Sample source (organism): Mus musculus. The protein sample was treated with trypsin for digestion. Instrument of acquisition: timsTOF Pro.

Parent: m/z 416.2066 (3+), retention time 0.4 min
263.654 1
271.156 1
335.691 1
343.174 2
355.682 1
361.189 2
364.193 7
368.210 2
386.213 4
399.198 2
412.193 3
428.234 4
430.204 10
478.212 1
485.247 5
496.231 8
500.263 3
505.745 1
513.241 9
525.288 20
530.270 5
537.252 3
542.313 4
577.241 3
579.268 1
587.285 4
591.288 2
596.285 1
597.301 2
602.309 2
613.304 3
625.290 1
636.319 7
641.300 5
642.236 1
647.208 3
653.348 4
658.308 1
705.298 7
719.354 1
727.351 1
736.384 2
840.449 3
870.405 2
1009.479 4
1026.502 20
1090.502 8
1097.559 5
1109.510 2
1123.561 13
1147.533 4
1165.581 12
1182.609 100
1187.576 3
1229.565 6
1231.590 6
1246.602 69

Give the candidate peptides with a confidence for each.
RGESM[Oxidation]QPNRR
Confidence in the match: high, 99%

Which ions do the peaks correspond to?
  542.313 y4
  335.691 y5 2+
  1090.502 y9
  343.174 b3
  430.204 b4
  577.241 b5
  705.298 b6
  428.234 y3-NH3
  525.288 y4-NH3
  653.348 y5-NH3
  1026.502 y9-CH4SO
  537.252 y9-NH3 2+
  412.193 b4-H2O
  513.241 b5-CH4SO
  641.300 b6-CH4SO
  1246.602 p